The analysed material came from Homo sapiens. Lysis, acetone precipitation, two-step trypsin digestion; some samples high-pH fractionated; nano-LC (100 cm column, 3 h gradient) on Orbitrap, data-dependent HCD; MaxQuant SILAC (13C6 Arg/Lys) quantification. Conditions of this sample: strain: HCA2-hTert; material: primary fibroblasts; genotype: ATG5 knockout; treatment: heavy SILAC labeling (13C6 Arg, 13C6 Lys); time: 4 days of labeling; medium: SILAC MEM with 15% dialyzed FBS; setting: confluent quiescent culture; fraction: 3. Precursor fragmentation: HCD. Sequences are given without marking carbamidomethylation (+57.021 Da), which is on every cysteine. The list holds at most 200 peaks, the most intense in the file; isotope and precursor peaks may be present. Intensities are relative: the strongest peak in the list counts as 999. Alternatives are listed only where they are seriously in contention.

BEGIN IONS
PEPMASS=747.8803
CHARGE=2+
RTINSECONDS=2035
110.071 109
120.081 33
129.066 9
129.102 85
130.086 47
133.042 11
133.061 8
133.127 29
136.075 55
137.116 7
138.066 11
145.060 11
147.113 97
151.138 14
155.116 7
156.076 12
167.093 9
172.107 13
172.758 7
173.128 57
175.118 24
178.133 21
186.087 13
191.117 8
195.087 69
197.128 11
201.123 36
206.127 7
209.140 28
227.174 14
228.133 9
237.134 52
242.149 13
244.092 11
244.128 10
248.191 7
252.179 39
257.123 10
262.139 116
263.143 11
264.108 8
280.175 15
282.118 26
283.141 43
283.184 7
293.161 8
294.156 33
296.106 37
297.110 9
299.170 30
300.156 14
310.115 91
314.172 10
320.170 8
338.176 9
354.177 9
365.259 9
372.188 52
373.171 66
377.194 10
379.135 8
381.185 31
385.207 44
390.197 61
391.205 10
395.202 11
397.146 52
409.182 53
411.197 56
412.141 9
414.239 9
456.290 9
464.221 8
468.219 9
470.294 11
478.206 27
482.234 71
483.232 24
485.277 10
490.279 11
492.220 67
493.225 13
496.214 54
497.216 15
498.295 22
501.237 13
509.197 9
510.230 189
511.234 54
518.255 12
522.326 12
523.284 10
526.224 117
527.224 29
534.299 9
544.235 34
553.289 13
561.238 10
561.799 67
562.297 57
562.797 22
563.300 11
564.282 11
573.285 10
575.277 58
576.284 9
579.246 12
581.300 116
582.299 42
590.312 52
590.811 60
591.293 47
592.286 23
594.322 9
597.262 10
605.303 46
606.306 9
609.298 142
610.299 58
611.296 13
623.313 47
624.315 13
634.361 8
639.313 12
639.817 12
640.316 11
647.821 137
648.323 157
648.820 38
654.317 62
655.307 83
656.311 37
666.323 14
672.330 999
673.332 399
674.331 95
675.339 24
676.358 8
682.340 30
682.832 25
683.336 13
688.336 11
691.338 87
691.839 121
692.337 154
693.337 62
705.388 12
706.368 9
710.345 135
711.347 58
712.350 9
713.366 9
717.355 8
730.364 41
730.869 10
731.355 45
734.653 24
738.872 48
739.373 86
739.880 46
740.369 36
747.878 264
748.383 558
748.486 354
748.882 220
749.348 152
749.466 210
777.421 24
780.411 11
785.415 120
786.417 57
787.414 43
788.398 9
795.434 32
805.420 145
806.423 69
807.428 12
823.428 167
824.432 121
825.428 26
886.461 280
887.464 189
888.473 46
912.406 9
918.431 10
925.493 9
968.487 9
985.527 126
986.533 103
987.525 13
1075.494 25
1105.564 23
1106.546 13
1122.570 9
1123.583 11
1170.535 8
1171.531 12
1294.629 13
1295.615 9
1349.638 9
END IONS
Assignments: 110.071 is immonium H, 129.102 is y1-H2O, 130.086 is y1-NH3, 147.113 is y1, 167.093 is int(GH-CO), 173.128 is a2, 186.087 is int(GQ), 195.087 is int(GH), 201.123 is b2, 209.140 is int(HV-CO), 237.134 is int(HV), 244.092 is int(QD), 244.128 is y2-H2O, 257.123 is int(QQ), 262.139 is y2, 263.143 is y2 13C, 283.141 is int(PGQ), 294.156 is int(GHV), 310.115 is int(N(+0.98)GH), 372.188 is y3-H2O, 373.171 is b4, 390.197 is y3, 395.202 is int(GHVT), 397.146 is int(SN(+0.98)GH), 409.182 is int(N(+0.98)GHV), 411.197 is int(PGQQ), 482.234 is a5, 483.232 is a5 13C, 492.220 is b5-H2O, 493.225 is b5-H2O 13C, 510.230 is b5, 511.234 is b5 13C, 518.255 is y4, 526.224 is int(PGQQD), 527.224 is int(PGQQD) 13C, 553.289 is b11++, 561.799 is y10++, 562.297 is y10++ 13C, 562.797 is y10++ 13C2, 563.300 is y10++ 13C3, 575.277 is y5, 576.284 is y5 13C, 581.300 is y11-H2O++, 590.312 is y11++, 590.811 is y11++ 13C, 591.293 is b6-H2O, 609.298 is b6, 610.299 is b6 13C, 639.313 is y12-NH3++, 639.817 is y12-NH3++ 13C, 640.316 is y12-NH3++ 13C2, 647.821 is y12++, 648.323 is y12++ 13C, 648.820 is y12++ 13C2, 654.317 is y6-H2O, 655.307 is y6-NH3, 656.311 is y6-NH3 13C, 672.330 is y6, 673.332 is y6 13C, 674.331 is y6 13C2, 675.339 is y6 13C3, 691.338 is y13++, 691.839 is y13++ 13C, 692.337 is b7-H2O, 693.337 is b7-H2O 13C, 710.345 is b7, 711.347 is b7 13C, 712.350 is b7 13C2, 738.872 is precursor-H2O++, 739.373 is precursor-NH3++, 739.880 is precursor-NH3++ 13C, 747.878 is precursor++, 785.415 is y7, 786.417 is y7 13C, 787.414 is y7 13C2, 795.434 is a8, 805.420 is b8-H2O, 806.423 is b8-H2O 13C, 807.428 is b8-H2O 13C2, 823.428 is b8, 824.432 is b8 13C, 886.461 is y8, 887.464 is y8 13C, 888.473 is y8 13C2, 985.527 is y9, 986.533 is y9 13C, 1105.564 is b11, 1294.629 is y12
Rank 1: LSN(+0.98)GHVTIPGQQDK
Assignment confidence: 99%
Other contenders: n/a
Formula: C63H103N19O23 | Calculated mass: 1493.7474 Da | Mass error: -0.9 ppm | Share of listed intensity explained: 69% | Bond coverage: 13 of 13 | Source protein: Myosin-9 (MYH9, P35579) | Protein positions: 303-316 | Organism: Homo sapiens